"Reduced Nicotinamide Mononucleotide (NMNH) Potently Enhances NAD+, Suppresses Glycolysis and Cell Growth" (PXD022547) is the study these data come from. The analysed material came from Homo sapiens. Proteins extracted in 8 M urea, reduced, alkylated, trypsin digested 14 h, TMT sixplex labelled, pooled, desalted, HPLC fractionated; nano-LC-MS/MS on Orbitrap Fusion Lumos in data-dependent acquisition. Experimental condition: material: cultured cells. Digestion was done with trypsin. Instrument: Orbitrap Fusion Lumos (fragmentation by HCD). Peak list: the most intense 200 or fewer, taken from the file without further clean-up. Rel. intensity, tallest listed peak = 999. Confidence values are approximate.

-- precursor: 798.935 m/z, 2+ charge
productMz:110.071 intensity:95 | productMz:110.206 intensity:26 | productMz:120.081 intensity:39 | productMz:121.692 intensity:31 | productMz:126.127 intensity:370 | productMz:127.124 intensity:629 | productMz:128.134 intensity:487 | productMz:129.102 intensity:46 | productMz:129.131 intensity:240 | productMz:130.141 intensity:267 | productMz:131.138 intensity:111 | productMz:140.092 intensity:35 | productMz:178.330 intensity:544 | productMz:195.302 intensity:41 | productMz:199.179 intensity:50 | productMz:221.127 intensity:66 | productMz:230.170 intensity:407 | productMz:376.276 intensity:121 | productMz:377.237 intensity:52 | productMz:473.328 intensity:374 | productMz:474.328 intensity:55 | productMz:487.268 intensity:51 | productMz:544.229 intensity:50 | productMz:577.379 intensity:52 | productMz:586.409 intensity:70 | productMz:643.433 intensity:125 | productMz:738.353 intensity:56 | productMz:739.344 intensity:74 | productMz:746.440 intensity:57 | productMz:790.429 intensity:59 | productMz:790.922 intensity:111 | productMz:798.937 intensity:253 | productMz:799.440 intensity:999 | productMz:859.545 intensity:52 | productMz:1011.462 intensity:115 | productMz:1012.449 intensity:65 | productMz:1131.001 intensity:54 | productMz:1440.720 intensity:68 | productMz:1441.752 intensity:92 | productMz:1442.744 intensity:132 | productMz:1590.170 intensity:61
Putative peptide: [+229.1629]-FC[+57.0215]SNLC[+57.0215]LPK[+229.1629]
Chance of being right: 99%
PTMs: a TMT 6/10/11-plex tag on the N-terminus, carbamidomethylation on C2, carbamidomethylation on C6 and a TMT 6/10/11-plex tag on K9
Monoisotopic mass: 1595.8570 Da
Share of listed intensity explained: 56%
Backbone bonds with an ion: 6 of 8
From protein: Transcription initiation factor IIB (GTF2B, Q00403)
Neutral mass: 1595.855 Da
Order not shown by the fragments: C2-N4
Annotation:
m/z 120.081: immonium F
m/z 126.127: tag reporter
m/z 127.124: tag reporter
m/z 128.134: tag reporter
m/z 129.131: tag reporter
m/z 130.141: tag reporter
m/z 131.138: tag reporter
m/z 230.170: whole tag
m/z 376.276: y1
m/z 377.237: b1
m/z 473.328: y2
m/z 474.328: y2 13C
m/z 586.409: y3
m/z 738.353: b4
m/z 746.440: y4
m/z 790.429: p-NH3++
m/z 798.937: p++
m/z 1011.462: b6